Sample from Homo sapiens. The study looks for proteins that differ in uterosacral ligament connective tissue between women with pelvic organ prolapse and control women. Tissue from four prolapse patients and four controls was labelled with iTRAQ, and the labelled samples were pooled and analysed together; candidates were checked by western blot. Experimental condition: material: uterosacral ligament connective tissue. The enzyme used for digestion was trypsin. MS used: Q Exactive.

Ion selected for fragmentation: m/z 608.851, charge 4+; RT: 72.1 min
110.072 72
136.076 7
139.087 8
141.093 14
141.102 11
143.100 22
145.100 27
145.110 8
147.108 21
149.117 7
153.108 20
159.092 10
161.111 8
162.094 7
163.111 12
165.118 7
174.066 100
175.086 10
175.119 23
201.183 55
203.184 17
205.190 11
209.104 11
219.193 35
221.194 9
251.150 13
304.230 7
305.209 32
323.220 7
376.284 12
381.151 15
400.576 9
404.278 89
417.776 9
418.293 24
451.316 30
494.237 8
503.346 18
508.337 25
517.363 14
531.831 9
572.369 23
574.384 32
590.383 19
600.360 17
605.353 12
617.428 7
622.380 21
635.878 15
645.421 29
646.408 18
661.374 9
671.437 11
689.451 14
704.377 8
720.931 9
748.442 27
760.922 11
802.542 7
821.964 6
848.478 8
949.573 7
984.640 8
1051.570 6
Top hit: (itraq8)-VVSVLTVLHQDW(ox)LNGK(itraq8), 0.35
Measured neutral mass: 2431.375 Da
Fragment matches: b1 = 404.28, H immonium = 110.07, whole tag = 305.21, y1 = 451.32, b11^2 = 748.44, y2 = 508.34, b3-18 = 572.37, y3 = 622.38, b3 = 590.38, b2 = 503.35, int HQD = 381.15, b4 = 689.45, y3-17 = 605.35, a1 = 376.28, b4-18 = 671.44, W immonium = 159.09, int LHQD = 494.24, b7-18 = 984.64, b5 = 802.54